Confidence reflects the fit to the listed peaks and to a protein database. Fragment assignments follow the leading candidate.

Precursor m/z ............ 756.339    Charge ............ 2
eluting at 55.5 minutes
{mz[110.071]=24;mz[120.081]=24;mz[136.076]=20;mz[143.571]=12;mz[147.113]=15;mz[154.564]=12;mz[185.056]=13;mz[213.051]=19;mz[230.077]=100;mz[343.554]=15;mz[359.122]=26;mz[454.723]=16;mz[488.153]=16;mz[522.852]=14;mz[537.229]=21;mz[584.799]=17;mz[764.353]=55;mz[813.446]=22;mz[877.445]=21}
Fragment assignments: 230.077 b2, 764.353 y6, 359.122 b3, 120.081 immonium F, 813.446 y7-CH4SO, 537.229 y4, 877.445 y7, 213.051 b2-NH3, 488.153 b4, 147.113 y1
Putative peptide: DNEEFLNLM[+15.9949]NEK, probability 99%
Mods: oxidation on M9; Calculated mass: 1510.6610 Da; Bond coverage: 7 of 11; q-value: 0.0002; From protein: Transcription termination factor Rho (rho, P56466); Location: 427-438; Organism: Helicobacter pylori; Neutral mass: 1510.663 Da; Residues whose order the peaks leave open: D1-N2, N7-L8, M9-E11

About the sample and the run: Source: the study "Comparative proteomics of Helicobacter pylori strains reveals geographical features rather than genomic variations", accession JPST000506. Digestion was done with trypsin.